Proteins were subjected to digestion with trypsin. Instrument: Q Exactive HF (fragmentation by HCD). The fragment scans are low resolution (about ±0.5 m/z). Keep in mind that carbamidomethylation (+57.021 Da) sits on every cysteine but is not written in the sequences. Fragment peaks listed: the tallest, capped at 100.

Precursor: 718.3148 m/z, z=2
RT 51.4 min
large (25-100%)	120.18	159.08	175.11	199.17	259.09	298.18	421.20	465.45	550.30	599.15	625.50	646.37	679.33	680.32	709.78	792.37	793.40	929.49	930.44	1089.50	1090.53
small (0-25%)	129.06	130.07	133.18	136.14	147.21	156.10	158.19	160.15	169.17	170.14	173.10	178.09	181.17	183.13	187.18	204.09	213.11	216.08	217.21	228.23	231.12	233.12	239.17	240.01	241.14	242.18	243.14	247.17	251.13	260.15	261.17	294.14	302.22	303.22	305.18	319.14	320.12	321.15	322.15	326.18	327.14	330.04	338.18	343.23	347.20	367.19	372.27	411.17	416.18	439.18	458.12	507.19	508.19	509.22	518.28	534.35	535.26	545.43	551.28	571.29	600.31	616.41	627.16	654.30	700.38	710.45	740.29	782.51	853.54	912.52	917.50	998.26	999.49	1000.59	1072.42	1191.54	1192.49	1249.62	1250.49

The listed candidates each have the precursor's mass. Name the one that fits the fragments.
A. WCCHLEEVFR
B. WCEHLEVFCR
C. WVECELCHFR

WCCHLEEVFR, choice A. b and y ions that find a matching peak: 15 for A, 8 for B and 4 for C.

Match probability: 99%
Identified fragments:
175.11: y1
322.15: y2
421.20: y3
550.30: y4
679.33: y5
792.37: y6
929.49: y7
465.45: y7++
1089.50: y8
545.43: y8++
1249.62: y9
625.50: y9++
347.20: b2
507.19: b3
305.18: y2-NH3
319.14: a2
709.78: parent-H2O++
120.18: immonium F
551.28: y4 isotope
680.32: y5 isotope
793.40: y6 isotope
930.44: y7 isotope
1090.53: y8 isotope
1250.49: y9 isotope